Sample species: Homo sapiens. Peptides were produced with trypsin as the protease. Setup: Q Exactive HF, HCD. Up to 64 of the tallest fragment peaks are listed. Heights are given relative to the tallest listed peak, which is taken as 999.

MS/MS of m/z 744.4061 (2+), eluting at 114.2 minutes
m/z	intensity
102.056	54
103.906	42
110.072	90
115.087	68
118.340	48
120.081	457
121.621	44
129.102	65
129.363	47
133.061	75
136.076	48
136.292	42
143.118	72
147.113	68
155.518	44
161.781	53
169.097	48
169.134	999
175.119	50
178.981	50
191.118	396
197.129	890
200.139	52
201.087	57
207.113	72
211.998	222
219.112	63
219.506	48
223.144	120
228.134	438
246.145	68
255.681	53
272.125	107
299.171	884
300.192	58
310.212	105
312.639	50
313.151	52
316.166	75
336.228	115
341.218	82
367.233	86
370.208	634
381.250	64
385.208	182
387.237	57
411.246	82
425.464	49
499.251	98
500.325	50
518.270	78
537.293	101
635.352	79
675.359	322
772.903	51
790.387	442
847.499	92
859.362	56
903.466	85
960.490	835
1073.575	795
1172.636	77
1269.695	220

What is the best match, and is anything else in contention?
AFPVLGIDYTHVR
Confidence in the match: 0.99

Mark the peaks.
960.490 y(8), 1073.575 y(9), 120.081 immonium F, 790.387 y(6), 191.118 a(2), 675.359 y(5), 1269.695 y(11), 310.212 internal PVL, 537.293 y(9)++, 110.072 immonium H, 367.233 internal PVLG, 903.466 y(7), 411.246 y(3), 635.352 y(11)++, 1172.636 y(10), 316.166 b(3), 219.112 b(2), 175.119 y(1), 136.076 immonium Y